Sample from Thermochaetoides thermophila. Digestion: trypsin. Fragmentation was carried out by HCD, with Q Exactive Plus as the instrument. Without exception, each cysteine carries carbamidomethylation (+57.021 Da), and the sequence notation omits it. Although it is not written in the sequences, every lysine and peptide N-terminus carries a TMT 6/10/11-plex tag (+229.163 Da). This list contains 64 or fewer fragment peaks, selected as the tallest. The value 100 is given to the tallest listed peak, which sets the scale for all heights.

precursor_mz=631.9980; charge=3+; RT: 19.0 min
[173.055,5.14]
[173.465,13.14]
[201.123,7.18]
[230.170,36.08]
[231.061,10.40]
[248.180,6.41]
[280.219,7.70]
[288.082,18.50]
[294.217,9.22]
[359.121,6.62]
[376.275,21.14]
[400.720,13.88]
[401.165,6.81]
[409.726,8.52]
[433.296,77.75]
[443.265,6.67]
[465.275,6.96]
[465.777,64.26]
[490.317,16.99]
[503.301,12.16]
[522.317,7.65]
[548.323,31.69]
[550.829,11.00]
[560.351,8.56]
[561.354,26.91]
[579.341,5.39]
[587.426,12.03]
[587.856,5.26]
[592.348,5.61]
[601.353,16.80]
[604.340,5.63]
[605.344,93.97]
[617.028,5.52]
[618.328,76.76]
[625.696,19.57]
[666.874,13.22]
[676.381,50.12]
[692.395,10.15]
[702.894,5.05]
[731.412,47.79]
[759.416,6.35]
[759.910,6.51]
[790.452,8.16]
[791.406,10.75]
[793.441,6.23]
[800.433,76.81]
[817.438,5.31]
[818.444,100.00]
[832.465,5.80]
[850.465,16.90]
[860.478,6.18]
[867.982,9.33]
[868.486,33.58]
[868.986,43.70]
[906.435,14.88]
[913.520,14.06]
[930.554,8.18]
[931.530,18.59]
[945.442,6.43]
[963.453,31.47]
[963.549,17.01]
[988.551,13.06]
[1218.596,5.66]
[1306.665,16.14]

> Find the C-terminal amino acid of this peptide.
Lysine [K].

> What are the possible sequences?
* TTADLSLGN(deam)DAGDGK - 99%

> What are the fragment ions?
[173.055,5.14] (internal GN(deam))
[173.465,13.14] (?)
[201.123,7.18] (internal LS)
[230.170,36.08] (whole tag)
[231.061,10.40] (internal N(deam)D)
[248.180,6.41] (?)
[280.219,7.70] (?)
[288.082,18.50] (internal GN(deam)D)
[294.217,9.22] (?)
[359.121,6.62] (internal GN(deam)DA)
[376.275,21.14] (y1)
[400.720,13.88] (?)
[401.165,6.81] (internal LGN(deam)D)
[409.726,8.52] (?)
[433.296,77.75] (y2)
[443.265,6.67] (?)
[465.275,6.96] (?)
[465.777,64.26] (?)
[490.317,16.99] (?)
[503.301,12.16] (b3)
[522.317,7.65] (?)
[548.323,31.69] (y3)
[550.829,11.00] (?)
[560.351,8.56] (?)
[561.354,26.91] (?)
[579.341,5.39] (?)
[587.426,12.03] (?)
[587.856,5.26] (?)
[592.348,5.61] (?)
[601.353,16.80] (?)
[604.340,5.63] (?)
[605.344,93.97] (y4)
[617.028,5.52] (?)
[618.328,76.76] (b4)
[625.696,19.57] (?)
[666.874,13.22] (?)
[676.381,50.12] (y5)
[692.395,10.15] (?)
[702.894,5.05] (?)
[731.412,47.79] (b5)
[759.416,6.35] (?)
[759.910,6.51] (?)
[790.452,8.16] (a6)
[791.406,10.75] (y6)
[793.441,6.23] (?)
[800.433,76.81] (b6-H2O)
[817.438,5.31] (?)
[818.444,100.00] (b6)
[832.465,5.80] (?)
[850.465,16.90] (?)
[860.478,6.18] (?)
[867.982,9.33] (?)
[868.486,33.58] (?)
[868.986,43.70] (?)
[906.435,14.88] (y7)
[913.520,14.06] (b7-H2O)
[930.554,8.18] (?)
[931.530,18.59] (b7)
[945.442,6.43] (y8-H2O)
[963.453,31.47] (y8)
[963.549,17.01] (?)
[988.551,13.06] (b8)
[1218.596,5.66] (b10)
[1306.665,16.14] (?)